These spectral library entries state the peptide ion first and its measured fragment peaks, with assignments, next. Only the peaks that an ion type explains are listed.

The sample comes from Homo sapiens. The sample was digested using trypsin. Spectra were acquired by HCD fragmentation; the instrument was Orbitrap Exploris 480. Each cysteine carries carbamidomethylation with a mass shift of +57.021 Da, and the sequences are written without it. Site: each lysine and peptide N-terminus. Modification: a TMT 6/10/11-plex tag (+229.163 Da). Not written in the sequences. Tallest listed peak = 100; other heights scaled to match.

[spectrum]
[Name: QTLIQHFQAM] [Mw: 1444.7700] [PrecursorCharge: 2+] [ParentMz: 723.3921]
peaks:
1097.627 / 2% "b7", 950.567 / 6% "b6", 813.502 / 100% "b5", 785.510 / 10% "a5"
685.443 / 53% "b4", 657.445 / 5% "a4", 613.349 / 7% "b8 2+", 572.360 / 46% "b3"
554.354 / 3% "b3-H2O", 549.317 / 10% "b7 2+", 544.365 / 5% "a3", 475.784 / 30% "b6 2+"
467.272 / 6% "b6-NH3 2+", 459.277 / 14% "b2", 431.286 / 2% "a2", 413.194 / 4% "int QHF"
358.227 / 8% "b1", 347.171 / 3% "int FQA", 331.142 / 3% "y3-H2O", 330.229 / 2% "a1"
285.134 / 9% "int HF", 276.134 / 9% "int FQ", 266.126 / 2% "int QH", 257.140 / 4% "int HF-CO"
242.148 / 2% "int IQ", 230.170 / 9% "tag ion", 200.105 / 2% "int QA", 172.108 / 2% "int QA-CO"
150.058 / 5% "y1", 120.081 / 17% "imm. F", 110.071 / 91% "imm. H"
Confidence in the match: 99%

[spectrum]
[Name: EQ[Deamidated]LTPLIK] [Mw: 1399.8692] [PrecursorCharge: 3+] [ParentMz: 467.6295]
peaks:
912.520 / 4% "b6", 702.387 / 43% "b4", 699.496 / 25% "y4", 684.374 / 34% "b4-H2O"
674.390 / 11% "a4", 602.442 / 33% "y3", 601.339 / 54% "b3", 583.322 / 1% "b3-H2O"
573.344 / 17% "a3", 489.358 / 100% "y2", 488.255 / 77% "b2", 460.260 / 11% "a2"
376.276 / 87% "y1", 359.210 / 14% "b1", 350.250 / 6% "y4 2+", 331.214 / 3% "a1"
230.170 / 28% "tag ion", 211.144 / 16% "int PL", 199.109 / 2% "int TP", 183.149 / 34% "int PL-CO"
Confidence in the match: 99%

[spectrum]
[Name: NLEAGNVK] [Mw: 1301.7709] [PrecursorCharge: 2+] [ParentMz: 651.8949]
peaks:
959.557 / 8% "y7", 927.502 / 7% "b7", 846.495 / 11% "y6", 828.456 / 16% "b6"
717.447 / 23% "y5", 646.406 / 10% "y4", 643.885 / 14% "p-NH3 2+ isotope", 643.383 / 10% "p-NH3 2+"
586.339 / 19% "b3", 475.344 / 8% "y2", 457.298 / 14% "b2", 429.303 / 10% "a2"
376.276 / 43% "y1", 344.213 / 43% "b1", 316.219 / 10% "a1", 230.170 / 100% "tag ion"
Confidence in the match: 99%